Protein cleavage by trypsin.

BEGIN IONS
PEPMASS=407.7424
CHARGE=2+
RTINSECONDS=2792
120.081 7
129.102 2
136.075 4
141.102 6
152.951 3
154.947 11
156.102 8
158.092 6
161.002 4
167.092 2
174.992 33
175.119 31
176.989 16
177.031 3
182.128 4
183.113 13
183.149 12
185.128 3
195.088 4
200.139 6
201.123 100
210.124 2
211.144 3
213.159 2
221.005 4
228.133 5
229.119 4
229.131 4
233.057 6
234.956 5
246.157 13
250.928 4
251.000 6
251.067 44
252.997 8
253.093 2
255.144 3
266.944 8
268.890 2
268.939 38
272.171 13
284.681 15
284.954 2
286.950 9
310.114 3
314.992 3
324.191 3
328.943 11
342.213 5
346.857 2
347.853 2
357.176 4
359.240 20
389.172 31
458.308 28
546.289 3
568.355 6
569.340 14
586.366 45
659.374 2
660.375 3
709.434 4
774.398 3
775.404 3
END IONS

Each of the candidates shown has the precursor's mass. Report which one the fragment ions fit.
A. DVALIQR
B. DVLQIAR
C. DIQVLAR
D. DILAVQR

DIQVLAR, choice C. Matched b and y ions: 1 for A, 4 for B, 7 for C and 3 for D.

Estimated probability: 99%
Interpreted peaks: 175.119 = y1; 246.157 = y2; 359.240 = y3; 458.308 = y4; 586.366 = y5; 229.119 = b2; 357.176 = b3; 158.092 = y1-NH3; 229.131 = y2-NH3; 342.213 = y3-NH3; 201.123 = a2; 185.128 = int. LA; 200.139 = int. QV-CO; 213.159 = int. VL; 228.133 = int. QV